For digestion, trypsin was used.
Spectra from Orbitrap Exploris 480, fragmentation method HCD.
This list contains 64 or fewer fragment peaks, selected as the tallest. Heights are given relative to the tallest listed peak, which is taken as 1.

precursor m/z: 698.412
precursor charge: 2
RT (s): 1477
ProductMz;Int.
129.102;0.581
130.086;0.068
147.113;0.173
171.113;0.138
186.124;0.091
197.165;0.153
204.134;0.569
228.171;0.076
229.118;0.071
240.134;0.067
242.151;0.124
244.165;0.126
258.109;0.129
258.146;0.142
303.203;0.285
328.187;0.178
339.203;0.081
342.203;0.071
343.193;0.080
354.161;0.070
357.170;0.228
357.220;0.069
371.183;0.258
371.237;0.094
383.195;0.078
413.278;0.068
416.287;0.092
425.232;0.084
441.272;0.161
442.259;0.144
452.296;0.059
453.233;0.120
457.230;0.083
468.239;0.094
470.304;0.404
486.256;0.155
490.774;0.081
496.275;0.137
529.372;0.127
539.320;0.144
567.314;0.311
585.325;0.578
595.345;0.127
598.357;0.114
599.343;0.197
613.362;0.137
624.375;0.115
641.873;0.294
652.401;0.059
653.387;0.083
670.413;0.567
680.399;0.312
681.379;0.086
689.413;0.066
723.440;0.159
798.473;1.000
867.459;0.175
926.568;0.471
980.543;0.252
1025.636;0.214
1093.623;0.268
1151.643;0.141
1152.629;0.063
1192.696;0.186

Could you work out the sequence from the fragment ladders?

A neutral mass of 1394.809 Da follows from the precursor at m/z 698.412 with charge 2+.

We read the y series from the C-terminus, starting from water plus a proton (19.018):
y1 147.113: +128.095 = K
y2 204.134: +57.021 = G
y3 303.203: +99.069 = V
y4 416.287: +113.084 = L/I
y5 529.372: +113.085 = L/I
y 798.473: +269.101 = residues left unassigned
y 926.568: +128.095 = K
y 1025.636: +99.068 = V
MH+ - last y ion: 370.18 = residues left unassigned

The b series goes from the N-terminus, and its starting value is a proton (1.007):
b2 171.113: +170.106 = perhaps A + V, or G + L/I (order unknown)
b3 242.151: +71.038 = A
b 598.357: +356.206 = residues left unassigned
b 867.459: +269.102 = residues left unassigned
b 980.543: +113.084 = L/I
b 1093.623: +113.080 = L/I
b 1192.696: +99.073 = V
MH+ minus water minus the last b ion: 185.11 = perhaps G + K (order unknown)

b 242.151 plus y 1025.636 differs from the neutral mass plus two protons by 129.04 = E

Combined: [170.106]AEVK[269.102]LLVGK. These steps give only the mass of each gap. I and L are not distinguished.

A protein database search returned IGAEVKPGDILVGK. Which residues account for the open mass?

IG accounts for the 170.106 gap (calc. 170.106).
PGD accounts for the 269.102 gap (calc. 269.101).
Total: 1394.813 Da calculated, 1394.809 Da from the precursor.

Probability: 90%
Annotated peaks: 798.473 y8, 129.102 y1-H2O, 204.134 y2, 926.568 y9, 641.873 y13++, 303.203 y3, 1093.623 b11, 980.543 b10, 1025.636 y10, 1192.696 b12, 867.459 b9, 147.113 y1, 441.272 DILV internal, 171.113 b2, 496.275 PGDIL internal, 613.362 y12++, 258.109 GAE internal, 529.372 y5, 595.345 PGDILV internal, 242.151 b3, 598.357 b6, 416.287 y4, 186.124 y2-H2O, 425.232 b9-H2O++, 339.203 b7-H2O++, 490.774 b10++, 383.195 PGDI internal, 228.171 VK internal, 342.203 DIL internal, 229.118 EV internal, 130.086 y1-NH3, 689.413 p-H2O++